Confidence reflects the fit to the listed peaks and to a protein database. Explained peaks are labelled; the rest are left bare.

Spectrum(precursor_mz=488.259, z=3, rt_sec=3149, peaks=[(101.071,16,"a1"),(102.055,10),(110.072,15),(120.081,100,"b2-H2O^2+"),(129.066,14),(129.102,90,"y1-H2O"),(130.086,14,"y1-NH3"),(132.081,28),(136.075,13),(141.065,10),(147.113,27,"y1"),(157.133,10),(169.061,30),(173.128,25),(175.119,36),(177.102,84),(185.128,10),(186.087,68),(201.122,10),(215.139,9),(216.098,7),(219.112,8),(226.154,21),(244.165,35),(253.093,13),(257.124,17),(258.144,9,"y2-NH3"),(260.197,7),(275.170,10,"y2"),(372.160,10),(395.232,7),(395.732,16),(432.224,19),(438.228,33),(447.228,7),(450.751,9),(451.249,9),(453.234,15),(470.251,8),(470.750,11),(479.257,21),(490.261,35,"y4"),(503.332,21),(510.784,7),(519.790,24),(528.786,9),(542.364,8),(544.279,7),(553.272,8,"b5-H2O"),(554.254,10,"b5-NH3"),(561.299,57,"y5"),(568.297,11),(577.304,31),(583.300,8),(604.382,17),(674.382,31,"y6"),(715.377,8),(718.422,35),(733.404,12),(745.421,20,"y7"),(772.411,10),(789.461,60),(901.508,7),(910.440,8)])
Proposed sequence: QKQDAFALASQQK (high, 99%)
Mods: none
Elemental formula: C63H103N19O21
Explained intensity: 31%
Protein match: 3-ketoacyl-CoA thiolase B, peroxisomal (Acaa1b, Q8VCH0)
Location: 197-209
Protein's organism: Mus musculus
Order not fixed by the main ion series: Q1-F6, S10-Q11

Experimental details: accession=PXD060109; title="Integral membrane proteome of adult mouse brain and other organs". Taxon: Mus musculus. Cleavage enzyme: trypsin.